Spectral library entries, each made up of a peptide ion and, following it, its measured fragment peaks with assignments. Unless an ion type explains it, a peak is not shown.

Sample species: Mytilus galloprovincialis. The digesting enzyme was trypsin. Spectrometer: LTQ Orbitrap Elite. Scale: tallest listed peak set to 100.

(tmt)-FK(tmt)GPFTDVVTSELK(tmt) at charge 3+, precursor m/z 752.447
mz 120.0807 intensity 2.5 (imm. F), mz 230.1700 intensity 52.4 (cleaved tag), mz 349.2430 intensity 3.1 (a1), mz 376.2751 intensity 19.1 (y1), mz 377.2382 intensity 4.2 (b1), mz 396.2616 intensity 3.9 (b3^2), mz 489.3588 intensity 19.0 (y2), mz 518.3206 intensity 4.2 (b5^2), mz 618.4013 intensity 7.6 (y3), mz 705.4340 intensity 14.0 (y4)
mz 706.4965 intensity 2.4 (a2), mz 734.4963 intensity 4.6 (b2), mz 806.4807 intensity 25.2 (y5), mz 875.4797 intensity 4.3 (b12-17^2), mz 905.5494 intensity 10.9 (y6), mz 1136.6787 intensity 3.3 (b6), mz 1251.7136 intensity 100.0 (b7), mz 1350.7349 intensity 5.0 (y10-17), mz 1350.7839 intensity 9.3 (b8), mz 1449.8364 intensity 4.9 (b9)
Posterior probability: 99%

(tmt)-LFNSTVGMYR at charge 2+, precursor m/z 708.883
mz 104.0531 intensity 5.7 (imm. M), mz 112.0872 intensity 3.7 (imm. R-17), mz 120.0814 intensity 32.7 (imm. F), mz 136.0765 intensity 20.6 (imm. Y), mz 175.1200 intensity 23.4 (y1), mz 230.1716 intensity 100.0 (cleaved tag), mz 315.2613 intensity 21.2 (a1), mz 321.1572 intensity 12.2 (y2-17), mz 338.1840 intensity 4.6 (y2), mz 343.2563 intensity 24.9 (b1)
mz 490.3255 intensity 9.4 (b2), mz 604.3677 intensity 10.0 (b3), mz 691.4000 intensity 5.5 (b4), mz 764.4549 intensity 12.5 (a5), mz 774.4372 intensity 7.1 (b5-18), mz 792.4489 intensity 10.7 (b5), mz 813.3890 intensity 4.4 (y7), mz 927.4353 intensity 7.7 (y8), mz 948.5371 intensity 10.8 (b7), mz 1074.5012 intensity 7.6 (y9)
Posterior probability: 99%

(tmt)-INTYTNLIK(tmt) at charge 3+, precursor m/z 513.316
mz 136.0755 intensity 76.7 (imm. Y), mz 230.1698 intensity 67.7 (cleaved tag), mz 315.2589 intensity 14.7 (a1), mz 343.2538 intensity 22.2 (b1), mz 376.2754 intensity 100.0 (y1), mz 429.3010 intensity 7.1 (a2), mz 457.2970 intensity 65.6 (b2), mz 489.3597 intensity 50.2 (y2), mz 530.3499 intensity 20.9 (a3), mz 540.3329 intensity 11.4 (b3-18)
mz 558.3442 intensity 65.7 (b3), mz 602.4440 intensity 6.8 (y3), mz 693.4116 intensity 12.9 (a4), mz 716.4914 intensity 5.3 (y4), mz 721.4077 intensity 25.2 (b4), mz 804.4399 intensity 9.9 (b5-18), mz 822.4537 intensity 13.5 (b5), mz 936.4959 intensity 22.0 (b6)
Posterior probability: 99%